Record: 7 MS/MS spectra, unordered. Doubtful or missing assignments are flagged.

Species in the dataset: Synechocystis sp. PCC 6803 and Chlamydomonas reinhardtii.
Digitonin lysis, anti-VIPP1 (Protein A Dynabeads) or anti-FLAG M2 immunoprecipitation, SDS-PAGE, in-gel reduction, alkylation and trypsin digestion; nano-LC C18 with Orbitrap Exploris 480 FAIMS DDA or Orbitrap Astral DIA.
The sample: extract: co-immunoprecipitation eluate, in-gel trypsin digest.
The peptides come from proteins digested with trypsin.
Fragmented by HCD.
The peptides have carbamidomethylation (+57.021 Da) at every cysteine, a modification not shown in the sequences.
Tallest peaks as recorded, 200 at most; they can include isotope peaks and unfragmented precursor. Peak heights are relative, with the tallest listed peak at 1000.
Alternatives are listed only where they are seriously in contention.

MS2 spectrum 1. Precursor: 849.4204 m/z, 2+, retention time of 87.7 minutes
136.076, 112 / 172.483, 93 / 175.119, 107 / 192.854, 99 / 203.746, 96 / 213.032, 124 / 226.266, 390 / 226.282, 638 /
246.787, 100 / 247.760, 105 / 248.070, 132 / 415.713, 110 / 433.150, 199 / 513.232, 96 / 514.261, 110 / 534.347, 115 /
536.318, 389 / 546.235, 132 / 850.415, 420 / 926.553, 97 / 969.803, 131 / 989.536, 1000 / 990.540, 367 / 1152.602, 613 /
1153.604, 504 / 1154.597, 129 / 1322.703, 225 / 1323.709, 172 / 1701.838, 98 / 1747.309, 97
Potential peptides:
1. SCQGIYPLQN(deam)TFIR	0.95
Mods: deamidation on N10 | Mass error: +1.2 ppm
Identified fragments: 136.08: Y immonium, 175.12: y1, 248.07: b2, 433.15: b4, 536.32: y4, 546.24: b5, 989.54: y8, 990.54: y8 isotope, 1152.60: y9, 1153.60: y9 isotope, 1322.70: y11, 1323.71: y11 isotope

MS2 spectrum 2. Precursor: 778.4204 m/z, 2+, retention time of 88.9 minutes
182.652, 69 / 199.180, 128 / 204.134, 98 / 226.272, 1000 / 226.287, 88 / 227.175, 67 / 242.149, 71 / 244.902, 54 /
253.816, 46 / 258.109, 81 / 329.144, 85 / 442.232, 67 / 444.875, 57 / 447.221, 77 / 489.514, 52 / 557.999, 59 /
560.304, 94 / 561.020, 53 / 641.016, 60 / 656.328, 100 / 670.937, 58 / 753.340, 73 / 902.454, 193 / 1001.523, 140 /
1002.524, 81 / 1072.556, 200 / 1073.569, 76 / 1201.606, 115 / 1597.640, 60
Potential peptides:
1. LLQEAVDNLIQN(deam)GK	0.95
2. LLQEAVDNLIQ(deam)NGK	0.05
Mods: deamidation on N12 | Mass error: +0.6 ppm
Identified fragments under the best match: 199.18: a2, 204.13: y2, 227.18: b2, 329.14: QEA internal, 442.23: LQEA internal, 447.22: y4, 560.30: y5, 656.33: y12-H2O++, 902.45: y8, 1001.52: y9, 1002.52: y9 isotope, 1072.56: y10, 1073.57: y10 isotope, 1201.61: y11

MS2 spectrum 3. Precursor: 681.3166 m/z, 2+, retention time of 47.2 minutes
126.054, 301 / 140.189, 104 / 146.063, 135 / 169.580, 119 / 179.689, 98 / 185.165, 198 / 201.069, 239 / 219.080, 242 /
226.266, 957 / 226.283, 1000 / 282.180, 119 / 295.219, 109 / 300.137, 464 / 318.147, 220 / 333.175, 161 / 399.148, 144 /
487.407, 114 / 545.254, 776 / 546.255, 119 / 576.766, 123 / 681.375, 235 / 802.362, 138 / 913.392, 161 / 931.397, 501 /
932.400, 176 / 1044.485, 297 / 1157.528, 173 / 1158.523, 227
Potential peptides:
1. MSVIEEQPN(deam)GEK	0.98
Mods: deamidation on N9 | Mass error: +0.4 ppm | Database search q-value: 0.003
Identified fragments: 201.07: b2-H2O, 219.08: b2, 300.14: b3-H2O, 318.15: b3, 333.18: y3, 399.15: PN(deam)GE internal, 545.25: y5, 546.26: y5 isotope, 802.36: y7, 913.39: y8-H2O, 931.40: y8, 932.40: y8 isotope, 1044.49: y9

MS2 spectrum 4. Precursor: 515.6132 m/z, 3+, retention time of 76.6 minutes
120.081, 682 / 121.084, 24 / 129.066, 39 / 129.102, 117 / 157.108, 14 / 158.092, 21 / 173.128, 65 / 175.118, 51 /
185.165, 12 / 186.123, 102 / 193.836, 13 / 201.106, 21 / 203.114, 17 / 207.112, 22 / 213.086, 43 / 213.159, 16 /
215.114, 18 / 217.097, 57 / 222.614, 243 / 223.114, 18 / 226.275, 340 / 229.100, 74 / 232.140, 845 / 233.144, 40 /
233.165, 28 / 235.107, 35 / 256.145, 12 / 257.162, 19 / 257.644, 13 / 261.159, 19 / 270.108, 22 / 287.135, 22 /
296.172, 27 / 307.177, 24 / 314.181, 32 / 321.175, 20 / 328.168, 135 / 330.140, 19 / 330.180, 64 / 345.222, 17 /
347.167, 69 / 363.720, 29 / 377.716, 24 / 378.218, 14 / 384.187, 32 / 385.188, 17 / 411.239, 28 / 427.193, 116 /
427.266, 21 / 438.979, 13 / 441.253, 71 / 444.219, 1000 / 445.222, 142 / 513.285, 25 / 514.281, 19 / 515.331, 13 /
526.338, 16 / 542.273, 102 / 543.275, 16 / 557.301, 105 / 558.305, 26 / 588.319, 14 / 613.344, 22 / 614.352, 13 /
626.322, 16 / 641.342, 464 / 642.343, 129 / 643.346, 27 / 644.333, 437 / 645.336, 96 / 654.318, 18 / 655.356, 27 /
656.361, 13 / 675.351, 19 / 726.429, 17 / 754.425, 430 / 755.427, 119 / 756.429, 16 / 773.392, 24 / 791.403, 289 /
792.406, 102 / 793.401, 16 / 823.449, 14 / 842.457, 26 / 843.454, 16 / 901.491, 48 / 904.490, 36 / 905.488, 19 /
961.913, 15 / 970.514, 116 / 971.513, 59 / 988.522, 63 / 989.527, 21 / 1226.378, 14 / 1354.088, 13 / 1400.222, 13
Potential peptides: unknown

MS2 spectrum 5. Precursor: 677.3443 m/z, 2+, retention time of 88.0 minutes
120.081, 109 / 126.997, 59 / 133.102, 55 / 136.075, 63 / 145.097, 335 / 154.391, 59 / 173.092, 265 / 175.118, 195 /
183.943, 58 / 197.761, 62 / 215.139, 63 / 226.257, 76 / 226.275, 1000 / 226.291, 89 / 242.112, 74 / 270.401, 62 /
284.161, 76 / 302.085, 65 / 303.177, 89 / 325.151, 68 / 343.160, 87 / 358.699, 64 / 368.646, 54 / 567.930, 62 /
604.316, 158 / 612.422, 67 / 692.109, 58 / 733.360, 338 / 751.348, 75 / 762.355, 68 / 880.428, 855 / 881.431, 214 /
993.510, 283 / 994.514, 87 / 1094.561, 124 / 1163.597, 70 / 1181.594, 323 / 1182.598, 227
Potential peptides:
1. TASTLFEW(ox)VQR	0.75
Identified fragments: 120.08: F immonium, 145.10: a2, 173.09: b2, 175.12: y1, 215.14: TL internal, 242.11: b3-H2O, 303.18: y2, 343.16: b4-H2O, 604.32: y4, 733.36: y5, 880.43: y6, 881.43: y6 isotope, 993.51: y7, 994.51: y7 isotope, 1094.56: y8, 1181.59: y9, 1182.60: y9 isotope

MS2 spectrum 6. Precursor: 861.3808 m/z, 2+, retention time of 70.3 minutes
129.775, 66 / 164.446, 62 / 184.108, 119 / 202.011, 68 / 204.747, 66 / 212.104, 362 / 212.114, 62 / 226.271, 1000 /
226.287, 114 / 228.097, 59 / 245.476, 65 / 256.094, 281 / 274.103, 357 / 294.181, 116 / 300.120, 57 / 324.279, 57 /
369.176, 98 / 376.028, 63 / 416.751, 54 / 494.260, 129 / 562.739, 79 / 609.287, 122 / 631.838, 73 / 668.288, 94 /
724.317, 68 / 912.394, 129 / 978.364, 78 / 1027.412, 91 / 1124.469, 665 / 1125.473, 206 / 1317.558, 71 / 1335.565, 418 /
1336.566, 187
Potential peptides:
1. DGTLPNPDSTDN(deam)AEFK	0.99
Mods: deamidation on N12 | Mass error: +2.5 ppm | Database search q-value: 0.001
Identified fragments: 184.11: PN-CO internal, 212.10: PN internal, 256.09: b3-H2O, 274.10: b3, 294.18: y2, 300.12: PDS internal, 369.18: b4-H2O, 494.26: y4, 562.74: y10++, 609.29: y5, 668.29: y12++, 724.32: y6, 912.39: y8, 1027.41: y9, 1124.47: y10, 1125.47: y10 isotope, 1317.56: y12-H2O, 1335.57: y12, 1336.57: y12 isotope

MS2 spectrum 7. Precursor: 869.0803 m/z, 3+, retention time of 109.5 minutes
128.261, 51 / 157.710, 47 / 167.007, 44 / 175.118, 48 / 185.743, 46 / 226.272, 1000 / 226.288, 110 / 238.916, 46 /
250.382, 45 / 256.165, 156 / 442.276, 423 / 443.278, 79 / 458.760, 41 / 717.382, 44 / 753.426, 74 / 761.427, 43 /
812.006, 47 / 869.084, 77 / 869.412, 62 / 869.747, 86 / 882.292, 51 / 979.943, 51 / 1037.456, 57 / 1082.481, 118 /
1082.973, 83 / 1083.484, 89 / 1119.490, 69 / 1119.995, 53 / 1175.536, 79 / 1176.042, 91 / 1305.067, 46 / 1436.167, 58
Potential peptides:
1. AAILYDAIAESQGFYNSPVDPAVR and a calcium ion in place of two protons (+37.947 Da), position not fixed by the fragments	0.40
Identified fragments: 175.12: y1, 256.17: b3, 442.28: y4, 443.28: y4 isotope, 753.43: y7, 979.94: y18++, 1037.46: y19++, 1175.54: y21++, 1176.04: y21++ isotope